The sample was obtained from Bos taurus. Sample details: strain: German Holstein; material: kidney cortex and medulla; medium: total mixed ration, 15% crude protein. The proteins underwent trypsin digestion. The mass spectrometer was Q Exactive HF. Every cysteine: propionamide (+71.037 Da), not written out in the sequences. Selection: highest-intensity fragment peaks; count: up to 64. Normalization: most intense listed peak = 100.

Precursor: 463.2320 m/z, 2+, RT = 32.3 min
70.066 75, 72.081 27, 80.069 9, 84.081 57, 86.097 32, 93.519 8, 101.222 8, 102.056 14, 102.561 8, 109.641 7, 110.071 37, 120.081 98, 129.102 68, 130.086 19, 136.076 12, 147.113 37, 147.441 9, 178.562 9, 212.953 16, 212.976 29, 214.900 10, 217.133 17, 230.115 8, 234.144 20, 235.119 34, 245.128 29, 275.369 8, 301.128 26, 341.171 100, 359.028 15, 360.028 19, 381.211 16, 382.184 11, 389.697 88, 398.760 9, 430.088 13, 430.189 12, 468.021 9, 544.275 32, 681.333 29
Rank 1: FPHYFSK
Estimated probability: 0.99
Molecular formula: C47H60N10O10; Theoretical neutral mass: 924.4494 Da; Intensity explained: 74%; Bonds covered: 6 of 6; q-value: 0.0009; Order not shown by the fragments: none
Peak assignments: 341.171: y5 2+ | 120.081: immonium F | 389.697: y6 2+ | 70.066: immonium P | 129.102: y1-H2O | 84.081: immonium K-NH3 | 110.071: immonium H | 147.113: y1 | 235.119: int(PH) | 544.275: y4 | 681.333: y5 | 245.128: b2 | 301.128: int(HY) | 234.144: y2 | 130.086: y1-NH3 | 217.133: a2 | 381.211: y3 | 136.076: immonium Y | 382.184: b3